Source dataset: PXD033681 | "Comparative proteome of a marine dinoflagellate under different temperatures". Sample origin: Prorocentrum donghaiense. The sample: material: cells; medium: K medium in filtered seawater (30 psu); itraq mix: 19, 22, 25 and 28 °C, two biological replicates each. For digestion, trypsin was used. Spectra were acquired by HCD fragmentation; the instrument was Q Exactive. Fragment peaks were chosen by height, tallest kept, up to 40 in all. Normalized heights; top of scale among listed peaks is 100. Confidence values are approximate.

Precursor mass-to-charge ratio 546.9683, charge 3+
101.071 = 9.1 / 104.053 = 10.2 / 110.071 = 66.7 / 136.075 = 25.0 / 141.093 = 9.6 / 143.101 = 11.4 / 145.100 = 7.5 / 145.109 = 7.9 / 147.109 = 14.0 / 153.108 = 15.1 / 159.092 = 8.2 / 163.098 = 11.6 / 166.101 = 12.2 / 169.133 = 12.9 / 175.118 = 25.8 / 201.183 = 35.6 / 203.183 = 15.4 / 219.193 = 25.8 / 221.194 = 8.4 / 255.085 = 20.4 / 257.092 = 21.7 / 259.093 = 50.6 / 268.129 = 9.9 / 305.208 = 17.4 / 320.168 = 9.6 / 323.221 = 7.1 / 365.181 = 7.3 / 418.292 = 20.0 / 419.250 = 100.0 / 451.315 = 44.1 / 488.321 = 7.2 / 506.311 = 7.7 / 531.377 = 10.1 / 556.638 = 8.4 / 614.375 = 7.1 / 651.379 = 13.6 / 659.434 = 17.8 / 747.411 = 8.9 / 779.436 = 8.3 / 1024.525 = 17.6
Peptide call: [iTRAQ8plex]-NPVNMQYLSIR
Confidence: 99%
Next best: none
Elemental formula: C65[13C]7H119N20[15N]O20S
Protein match: Sm domain-containing protein (PCOR1329_LOCUS12361, A0ABN9QM11)
Location: 660-670
Measured neutral mass: 1637.883 Da
Order not fixed by the main ion series: P2-V3, N4-M5, L8-I10
Labelled peaks: y1 (175.118); y4 (488.321); y5 (651.379); y6 (779.436); y8 (1024.525); b1 (419.250); Q immonium (101.071); M immonium (104.053); Y immonium (136.075)